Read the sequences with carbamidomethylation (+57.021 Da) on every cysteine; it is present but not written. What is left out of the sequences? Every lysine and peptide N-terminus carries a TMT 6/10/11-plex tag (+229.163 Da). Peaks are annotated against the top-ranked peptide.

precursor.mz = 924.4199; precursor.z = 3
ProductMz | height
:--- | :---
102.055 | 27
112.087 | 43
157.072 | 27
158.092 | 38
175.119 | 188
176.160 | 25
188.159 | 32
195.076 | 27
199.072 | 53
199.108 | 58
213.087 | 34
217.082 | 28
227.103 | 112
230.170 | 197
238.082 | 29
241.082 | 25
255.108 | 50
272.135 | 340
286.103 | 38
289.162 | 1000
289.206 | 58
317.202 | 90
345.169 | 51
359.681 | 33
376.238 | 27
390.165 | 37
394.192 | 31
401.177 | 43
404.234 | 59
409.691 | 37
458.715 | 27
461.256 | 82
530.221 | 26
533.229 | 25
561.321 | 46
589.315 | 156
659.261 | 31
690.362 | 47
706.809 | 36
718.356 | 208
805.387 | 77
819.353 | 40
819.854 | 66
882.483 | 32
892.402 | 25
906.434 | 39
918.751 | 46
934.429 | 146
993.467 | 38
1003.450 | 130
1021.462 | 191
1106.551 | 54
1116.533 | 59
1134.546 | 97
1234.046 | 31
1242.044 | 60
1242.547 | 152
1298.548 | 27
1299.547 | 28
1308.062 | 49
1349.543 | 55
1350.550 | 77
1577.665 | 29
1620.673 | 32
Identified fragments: 175.119 y(1), 289.162 y(2), 533.229 y(4), 345.169 y(5)^2+, 409.691 y(6)^2+, 819.353 y(13)^2+, 317.202 b(1), 404.234 b(2), 461.256 b(3), 589.315 b(4), 718.356 b(5), 805.387 b(6), 934.429 b(7), 1021.462 b(8), 1134.546 b(9), 1242.044 b(20)^2+, 158.092 y(1)-NH3, 272.135 y(2)-NH3, 401.177 y(6)-NH3^2+, 530.221 y(8)-NH3^2+, 1620.673 y(13)-NH3, 1003.450 b(8)-H2O, 1116.533 b(9)-H2O, 289.206 a(1), 376.238 a(2), 561.321 a(4), 690.362 a(5), 906.434 a(7), 993.467 a(8), 1106.551 a(9), 918.751 p-NH3^3+, 199.072 internal ES-H2O, 199.108 internal PE-CO, 217.082 internal ES, 227.103 internal PE, 390.165 internal PEY, 102.055 imm E, 112.087 imm R-NH3, 230.170 intact tag, 819.854 y(13)^2+ M+1, 1242.547 b(20)^2+ M+1
Peptide: SSGQESESIPEYTAEEEREDNR (very high, 99%)
Mods: only the fixed ones
Formula: C109[13C]4H176N31[15N]O49
Share of listed intensity explained: 84%
Cleavages seen: 14 of 21
Protein match: Protein prune homolog 2 (Prune2, Q52KR3)
Organism: Mus musculus
Measured neutral mass: 2770.238 Da
Order not fixed by the main ion series: P10-E16, E19-D20

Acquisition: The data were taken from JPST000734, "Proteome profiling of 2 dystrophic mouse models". The sample derives from Mus musculus. Conditions of this sample: strain: C57BL/6 background; material: tibialis anterior muscle; health: mixed: healthy and Duchenne muscular dystrophy models; time: 16 weeks of age; multiplexed genotypes: wild type, mdx, mdx52 (3 mice each); fraction: IEF fraction 14. Proteolysis: trypsin. Fragment spectra were generated by HCD and measured on Q Exactive.